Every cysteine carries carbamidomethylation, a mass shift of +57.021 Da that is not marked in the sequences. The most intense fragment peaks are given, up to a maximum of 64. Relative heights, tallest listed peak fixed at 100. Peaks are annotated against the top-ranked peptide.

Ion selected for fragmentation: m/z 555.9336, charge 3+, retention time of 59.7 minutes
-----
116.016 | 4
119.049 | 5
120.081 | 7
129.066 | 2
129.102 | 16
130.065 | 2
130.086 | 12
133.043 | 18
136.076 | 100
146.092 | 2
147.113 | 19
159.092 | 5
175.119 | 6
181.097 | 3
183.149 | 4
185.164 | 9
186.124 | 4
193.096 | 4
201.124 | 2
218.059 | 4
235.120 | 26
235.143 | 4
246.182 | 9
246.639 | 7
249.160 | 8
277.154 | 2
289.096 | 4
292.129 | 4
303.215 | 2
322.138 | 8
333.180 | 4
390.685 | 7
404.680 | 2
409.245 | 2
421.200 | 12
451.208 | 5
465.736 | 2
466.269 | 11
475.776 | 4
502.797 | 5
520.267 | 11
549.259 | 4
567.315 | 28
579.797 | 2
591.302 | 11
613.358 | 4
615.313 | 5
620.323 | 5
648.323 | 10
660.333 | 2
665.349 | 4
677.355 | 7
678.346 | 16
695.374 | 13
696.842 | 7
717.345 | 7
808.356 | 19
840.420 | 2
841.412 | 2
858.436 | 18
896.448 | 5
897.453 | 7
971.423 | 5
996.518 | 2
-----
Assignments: 147.11 -> y1; 246.18 -> y2; 409.25 -> y3; 466.27 -> y4; 567.32 -> y5; 695.37 -> y6; 858.44 -> y7; 235.12 -> b2; 421.20 -> b3; 520.27 -> b4; 591.30 -> b5; 648.32 -> b6; 808.36 -> b7; 404.68 -> b7++; 971.42 -> b8; 129.10 -> y1-H2O; 130.09 -> y1-NH3; 677.36 -> y6-H2O; 678.35 -> y6-NH3; 840.42 -> y7-H2O; 841.41 -> y7-NH3; 129.07 -> AG internal; 218.06 -> GC internal; 289.10 -> AGC internal; 292.13 -> YQ internal; 322.14 -> TGY internal; 133.04 -> immonium C(cam); 136.08 -> immonium Y; 159.09 -> immonium W
First choice: PHWVAGCYQTGYVK
Match confidence: 99%
Theoretical neutral mass: 1664.7769 Da
Intensity explained: 71%
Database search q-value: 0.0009
Protein: 3-keto-disaccharide hydrolase domain-containing protein (NEMVEDRAFT_v1g246689, A7SQ30)
Position in protein: 472-485
Neutral mass: 1664.779 Da
Order not fixed by the main ion series: P1-H2

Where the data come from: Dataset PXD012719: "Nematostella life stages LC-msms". The sample was taken from Nematostella vectensis. Enzyme used for proteolysis: trypsin. Mass spectrometer Q Exactive, fragmentation HCD.